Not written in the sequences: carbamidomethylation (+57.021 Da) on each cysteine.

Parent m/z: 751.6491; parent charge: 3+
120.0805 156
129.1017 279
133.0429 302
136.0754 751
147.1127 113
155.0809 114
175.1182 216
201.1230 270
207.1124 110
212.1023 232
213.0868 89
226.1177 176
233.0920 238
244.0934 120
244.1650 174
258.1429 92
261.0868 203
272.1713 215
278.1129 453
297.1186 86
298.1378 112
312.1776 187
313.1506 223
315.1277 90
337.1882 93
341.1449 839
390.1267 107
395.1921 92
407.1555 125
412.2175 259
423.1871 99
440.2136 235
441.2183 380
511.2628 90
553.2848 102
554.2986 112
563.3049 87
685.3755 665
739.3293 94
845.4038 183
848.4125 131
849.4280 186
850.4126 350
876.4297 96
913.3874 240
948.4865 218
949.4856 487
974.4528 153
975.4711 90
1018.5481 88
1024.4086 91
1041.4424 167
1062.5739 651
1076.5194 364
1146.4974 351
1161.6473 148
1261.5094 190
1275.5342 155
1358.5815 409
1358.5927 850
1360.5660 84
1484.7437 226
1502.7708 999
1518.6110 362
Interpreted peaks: 133.0429: immonium C(cam), 136.0754: immonium Y, 175.1182: y1, 258.1429: internal TGV, 261.0868: b2-NH3, 278.1129: b2, 297.1186: internal NEA-H2O, 312.1776: y2, 315.1277: internal NEA, 390.1267: b3-NH3, 407.1555: b3, 511.2628: internal PYLH, 685.3755: y5, 845.4038: y6, 974.4528: y7, 1146.4974: y9, 1261.5094: y10, 1358.5815: y11, 1518.6110: y12
First choice: YNEATGVCPDGDECPYLHR
Est. probability: 99%
Not ruled out: none in contention
Mods: only the fixed ones
Molecular formula: C94H137N27O34S2
Calculated mass: 2251.9263 Da
Error: -0.4 ppm
Explained intensity: 32%

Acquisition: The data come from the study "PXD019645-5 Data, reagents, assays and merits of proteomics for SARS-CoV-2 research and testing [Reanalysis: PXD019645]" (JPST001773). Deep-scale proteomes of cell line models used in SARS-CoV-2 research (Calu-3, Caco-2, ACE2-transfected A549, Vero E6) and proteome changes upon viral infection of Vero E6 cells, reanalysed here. Digestion: trypsin. The instrument in this experiment was Orbitrap Fusion Lumos.